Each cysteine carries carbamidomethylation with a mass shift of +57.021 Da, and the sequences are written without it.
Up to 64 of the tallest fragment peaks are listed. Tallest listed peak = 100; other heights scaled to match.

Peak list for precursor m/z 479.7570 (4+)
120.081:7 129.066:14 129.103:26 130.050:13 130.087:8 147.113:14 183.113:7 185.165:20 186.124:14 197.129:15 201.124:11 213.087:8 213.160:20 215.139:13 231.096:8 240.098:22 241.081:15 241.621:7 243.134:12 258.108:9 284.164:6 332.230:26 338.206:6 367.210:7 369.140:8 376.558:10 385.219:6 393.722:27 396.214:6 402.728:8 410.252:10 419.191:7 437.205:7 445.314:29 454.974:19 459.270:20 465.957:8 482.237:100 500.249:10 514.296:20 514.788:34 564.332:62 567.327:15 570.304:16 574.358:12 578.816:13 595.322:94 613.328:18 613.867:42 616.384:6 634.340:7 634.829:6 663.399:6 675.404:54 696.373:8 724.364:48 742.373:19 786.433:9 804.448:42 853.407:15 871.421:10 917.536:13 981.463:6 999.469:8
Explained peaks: 129.103: y1-H2O, 130.087: y1-NH3, 147.113: y1, 186.124: internal GK, 201.124: a2, 213.087: internal ET-H2O, 215.139: internal LE-CO, 231.096: internal ET, 240.098: internal EQ-H2O, 241.621: b4-H2O++, 243.134: internal LE, 258.108: internal EQ, 332.230: y3, 338.206: y6++, 367.210: b3-H2O, 385.219: b3, 393.722: y7-H2O++, 402.728: y7++, 445.314: y4, 459.270: y8++, 482.237: b4-H2O, 500.249: b4, 514.296: y9-H2O++, 514.788: y9-NH3++, 574.358: y5, 578.816: y10-H2O++, 595.322: b5-H2O, 613.328: b5, 675.404: y6, 724.364: b6-H2O, 742.373: b6, 786.433: y7-H2O, 804.448: y7, 853.407: b7-H2O, 871.421: b7, 917.536: y8, 981.463: b8-H2O, 999.469: b8
Proposed peptide: EVRDLEEQIETELGKK (99%)
Modifications: none
Elemental formula: C81H138N22O31
Calculated mass: 1914.9898 Da
Precursor mass error: +4.7 ppm
Explained intensity: 69%
Observed mass: 1914.999 Da
Order not fixed by the main ion series: E1-R3, G14-K15

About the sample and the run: Sample: Homo sapiens. The digest was prepared with trypsin. For these spectra the fragmentation method was HCD.